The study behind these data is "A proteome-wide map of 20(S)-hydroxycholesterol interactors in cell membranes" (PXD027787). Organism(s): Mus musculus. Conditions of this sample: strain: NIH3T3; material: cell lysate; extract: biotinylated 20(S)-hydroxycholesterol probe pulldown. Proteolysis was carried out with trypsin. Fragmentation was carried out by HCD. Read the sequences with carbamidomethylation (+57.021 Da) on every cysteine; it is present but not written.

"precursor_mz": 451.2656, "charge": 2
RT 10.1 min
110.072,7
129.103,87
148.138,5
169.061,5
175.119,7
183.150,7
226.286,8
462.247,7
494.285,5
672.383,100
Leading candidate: KTLPSMPK 75%
Measured neutral mass: 900.517 Da
Identified fragments:
110.072,7 unknown
129.103,87 y1-H2O
148.138,5 unknown
169.061,5 unknown
175.119,7 unknown
183.150,7 unknown
226.286,8 unknown
462.247,7 y4
494.285,5 unknown
672.383,100 y6